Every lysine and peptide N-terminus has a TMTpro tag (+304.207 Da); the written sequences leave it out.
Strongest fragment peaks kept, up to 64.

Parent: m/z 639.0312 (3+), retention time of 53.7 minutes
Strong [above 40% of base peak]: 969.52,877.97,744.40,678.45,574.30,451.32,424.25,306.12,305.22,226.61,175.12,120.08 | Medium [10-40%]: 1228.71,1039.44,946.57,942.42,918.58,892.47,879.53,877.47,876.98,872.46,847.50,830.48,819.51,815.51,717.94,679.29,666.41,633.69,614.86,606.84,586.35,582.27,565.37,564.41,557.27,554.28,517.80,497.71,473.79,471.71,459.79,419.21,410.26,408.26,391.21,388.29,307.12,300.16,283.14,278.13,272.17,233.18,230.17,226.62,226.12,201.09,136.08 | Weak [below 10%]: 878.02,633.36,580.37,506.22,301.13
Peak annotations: y_1 +R at 175.12 | y_5 at 574.30 | y_7 +GI at 744.40 | y_8 +Q at 872.46 | y_9 +P at 969.52 | b_5 at 847.50 | b_5++ at 424.25 | b_6 +V at 946.57 | b_6++ at 473.79 | b_8++ +PQ at 586.35 | b_9 +G at 1228.71 | b_9++ at 614.86 | y_5-NH3 at 557.27 | b_5-NH3 at 830.48 | a_5 at 819.51 | a_6 at 918.58 | prec-NH3+++ at 633.36 | internal PQG at 283.14 | tag ion at 305.22 | prec-NH3+++ isotope at 633.69
Rank 1: RGLSEVPQGIPSNTR, probability 0.99
Mods: only the fixed ones | Monoisotopic mass: 1914.0608 Da | Precursor error: +5.7 ppm | Explained intensity: 35% | Bonds covered: 7 of 14 | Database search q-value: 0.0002 | Species: Mus musculus | Order taken from the database: R1-E5, P11-T14

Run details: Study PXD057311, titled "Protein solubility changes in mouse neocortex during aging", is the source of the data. Taxonomy: Mus musculus. The sample: run type: fraction series; material: neocortex; fraction: basic pH fraction 64. The digestion used trypsin. Which instrument and fragmentation? Orbitrap Exploris 480 and HCD.